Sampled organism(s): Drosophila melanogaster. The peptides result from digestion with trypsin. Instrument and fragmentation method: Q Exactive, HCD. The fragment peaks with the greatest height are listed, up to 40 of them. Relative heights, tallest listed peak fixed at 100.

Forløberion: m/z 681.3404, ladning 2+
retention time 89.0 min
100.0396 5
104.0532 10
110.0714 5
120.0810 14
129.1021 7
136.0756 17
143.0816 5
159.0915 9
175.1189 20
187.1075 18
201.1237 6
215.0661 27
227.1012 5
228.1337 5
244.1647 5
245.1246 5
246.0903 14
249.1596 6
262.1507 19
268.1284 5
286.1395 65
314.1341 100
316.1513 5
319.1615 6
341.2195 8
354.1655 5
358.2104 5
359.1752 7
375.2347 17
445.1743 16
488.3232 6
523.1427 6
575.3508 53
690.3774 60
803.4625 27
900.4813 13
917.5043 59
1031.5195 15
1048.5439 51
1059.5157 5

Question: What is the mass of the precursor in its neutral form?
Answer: By the relation M = (m/z − 1.00728) × 2, M is 1360.666 Da.

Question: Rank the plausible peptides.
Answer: [+42.0106]-GDVMNIDSIISR, probability 0.99

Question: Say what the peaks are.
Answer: 100.0396: b1 | 104.0532: Imm-M | 175.1189: y1 | 201.1237: internal SI | 215.0661: b2 | 228.1337: internal NI | 245.1246: y2-NH3 | 246.0903: internal MN | 262.1507: y2 | 286.1395: a3 | 314.1341: b3 | 316.1513: internal IDS | 358.2104: y3-NH3 | 359.1752: internal MNI | 375.2347: y3 | 445.1743: b4 | 488.3232: y4 | 575.3508: y5 | 690.3774: y6 | 803.4625: y7 | 900.4813: y8-NH3 | 917.5043: y8 | 1031.5195: y9-NH3 | 1048.5439: y9